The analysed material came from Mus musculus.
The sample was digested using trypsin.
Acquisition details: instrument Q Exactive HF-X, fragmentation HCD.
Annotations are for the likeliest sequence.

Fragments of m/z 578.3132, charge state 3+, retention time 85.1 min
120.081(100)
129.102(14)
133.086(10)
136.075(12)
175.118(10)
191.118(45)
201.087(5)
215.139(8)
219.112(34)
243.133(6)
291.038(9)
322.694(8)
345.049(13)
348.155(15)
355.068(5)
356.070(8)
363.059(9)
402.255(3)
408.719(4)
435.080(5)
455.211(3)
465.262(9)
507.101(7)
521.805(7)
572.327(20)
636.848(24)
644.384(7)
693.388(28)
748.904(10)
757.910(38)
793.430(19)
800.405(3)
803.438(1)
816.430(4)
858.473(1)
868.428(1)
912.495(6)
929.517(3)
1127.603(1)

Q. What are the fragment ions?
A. y1 +R 175.118, y3 +RA 402.255, y5 +IE 644.384, y5 2+ 322.694, y7 +GD 816.430, y7 2+ 408.719, y8 +L 929.517, y8 2+ 465.262, y9 2+ +I 521.805, y10 2+ +T 572.327, y11 2+ +E 636.848, y12 2+ +L 693.388, y13 2+ +E 757.910, y14 2+ +A 793.430, b2 +FA 219.112, b3 +E 348.155, y8-NH3 912.495, y13-H2O 2+ 748.904, a2 191.118, internal AE 201.087, internal TI 215.139, internal EL 243.133, Imm-F 120.081

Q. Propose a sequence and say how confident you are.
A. FAELETILGDIERAR
Assignment confidence: 0.99